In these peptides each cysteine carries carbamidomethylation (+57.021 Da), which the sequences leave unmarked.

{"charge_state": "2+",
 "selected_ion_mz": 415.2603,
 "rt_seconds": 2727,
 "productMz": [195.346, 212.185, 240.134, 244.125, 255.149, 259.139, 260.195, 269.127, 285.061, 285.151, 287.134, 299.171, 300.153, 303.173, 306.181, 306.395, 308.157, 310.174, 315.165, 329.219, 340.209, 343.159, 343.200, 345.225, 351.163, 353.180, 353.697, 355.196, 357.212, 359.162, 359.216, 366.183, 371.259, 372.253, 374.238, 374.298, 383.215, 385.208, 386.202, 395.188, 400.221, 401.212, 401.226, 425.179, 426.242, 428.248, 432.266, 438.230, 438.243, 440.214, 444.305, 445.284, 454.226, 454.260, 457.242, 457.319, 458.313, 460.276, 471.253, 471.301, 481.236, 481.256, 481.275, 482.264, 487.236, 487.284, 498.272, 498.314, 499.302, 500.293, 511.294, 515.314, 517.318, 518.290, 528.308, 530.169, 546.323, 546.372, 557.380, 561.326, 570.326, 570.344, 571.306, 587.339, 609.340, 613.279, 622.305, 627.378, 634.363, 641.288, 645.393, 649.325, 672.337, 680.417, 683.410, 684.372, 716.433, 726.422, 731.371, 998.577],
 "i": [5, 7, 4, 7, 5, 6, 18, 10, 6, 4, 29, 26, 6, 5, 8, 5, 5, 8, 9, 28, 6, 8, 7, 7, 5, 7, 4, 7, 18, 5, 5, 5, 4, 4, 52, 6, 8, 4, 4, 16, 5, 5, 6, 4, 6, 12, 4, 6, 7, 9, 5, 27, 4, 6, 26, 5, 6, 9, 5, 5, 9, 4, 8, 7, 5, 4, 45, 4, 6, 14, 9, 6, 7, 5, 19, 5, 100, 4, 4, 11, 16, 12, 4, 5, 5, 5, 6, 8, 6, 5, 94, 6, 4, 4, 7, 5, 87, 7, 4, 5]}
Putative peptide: IAVTANLK [confident]
Modifications: none; Chemical formula: C37H68N10O11; Error: -1.0 ppm; Share of listed intensity explained: 48%; Bond coverage: 7 of 7; Taxon: Schizosaccharomyces pombe
Fragment annotation: 260.195 [y_2], 269.127 [internal TAN-18], 287.134 [internal TAN], 299.171 [internal ANL], 343.200 [internal AVTA], 357.212 [y_3-17], 374.238 [y_3], 386.202 [internal VTAN], 400.221 [internal TANL], 428.248 [y_4-17], 445.284 [y_4], 528.308 [y_5-18], 546.323 [y_5], 570.326 [b_6], 627.378 [y_6-18], 645.393 [y_6], 683.410 [b_7], 716.433 [y_7]

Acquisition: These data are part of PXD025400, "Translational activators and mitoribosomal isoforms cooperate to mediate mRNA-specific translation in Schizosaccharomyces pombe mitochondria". Taxonomy: Schizosaccharomyces pombe 927. Sample details: material: mitochondria; extract: anti-cMyc immunoprecipitate. Digestion protease: trypsin. Spectra were acquired on timsTOF Pro.